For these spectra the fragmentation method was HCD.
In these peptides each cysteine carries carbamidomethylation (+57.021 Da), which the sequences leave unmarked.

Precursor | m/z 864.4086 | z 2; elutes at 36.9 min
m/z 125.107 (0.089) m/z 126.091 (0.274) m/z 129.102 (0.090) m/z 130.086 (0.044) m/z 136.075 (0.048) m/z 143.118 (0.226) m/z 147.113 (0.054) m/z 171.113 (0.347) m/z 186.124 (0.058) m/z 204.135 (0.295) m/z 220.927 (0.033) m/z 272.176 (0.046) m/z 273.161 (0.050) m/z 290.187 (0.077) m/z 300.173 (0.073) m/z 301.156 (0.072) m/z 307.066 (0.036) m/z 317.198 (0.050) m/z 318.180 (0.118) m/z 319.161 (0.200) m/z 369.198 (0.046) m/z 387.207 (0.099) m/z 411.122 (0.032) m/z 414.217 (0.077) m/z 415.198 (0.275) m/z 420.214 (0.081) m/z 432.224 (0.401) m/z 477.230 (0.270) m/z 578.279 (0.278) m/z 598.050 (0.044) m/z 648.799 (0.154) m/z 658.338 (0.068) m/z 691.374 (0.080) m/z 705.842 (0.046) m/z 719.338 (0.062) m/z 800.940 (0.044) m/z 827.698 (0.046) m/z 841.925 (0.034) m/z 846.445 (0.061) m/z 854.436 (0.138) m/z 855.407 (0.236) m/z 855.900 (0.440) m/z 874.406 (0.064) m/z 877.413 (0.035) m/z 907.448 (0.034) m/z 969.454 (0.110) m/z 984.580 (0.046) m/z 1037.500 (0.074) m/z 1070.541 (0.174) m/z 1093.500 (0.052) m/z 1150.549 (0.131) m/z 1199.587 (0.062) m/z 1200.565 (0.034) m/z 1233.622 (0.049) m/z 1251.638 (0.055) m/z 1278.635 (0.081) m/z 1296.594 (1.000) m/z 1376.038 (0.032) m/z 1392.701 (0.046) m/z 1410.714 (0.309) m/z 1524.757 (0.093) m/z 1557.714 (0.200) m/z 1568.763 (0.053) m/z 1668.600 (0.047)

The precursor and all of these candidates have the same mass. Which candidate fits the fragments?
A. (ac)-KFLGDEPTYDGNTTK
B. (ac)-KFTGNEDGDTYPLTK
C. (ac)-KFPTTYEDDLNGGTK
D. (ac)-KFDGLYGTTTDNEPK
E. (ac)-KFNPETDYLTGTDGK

E

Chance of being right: 99%
Identified fragments: 1296.594 -> y12, 855.900 -> prec-NH3++, 432.224 -> b3, 171.113 -> b1, 204.135 -> y2, 578.279 -> y6, 415.198 -> b3-NH3, 477.230 -> y5, 855.407 -> prec-H2O++, 143.118 -> a1, 1557.714 -> y14, 319.161 -> y3, 648.799 -> y12++, 854.436 -> y8, 1150.549 -> b9, 318.180 -> b2, 969.454 -> y9, 129.102 -> y1-H2O, 420.214 -> y4, 691.374 -> y7, 290.187 -> a2, 414.217 -> b3-H2O, 300.173 -> b2-H2O, 301.156 -> b2-NH3, 874.406 -> b7, 186.124 -> y2-H2O, 147.113 -> y1, 136.075 -> imm(Y), 130.086 -> y1-NH3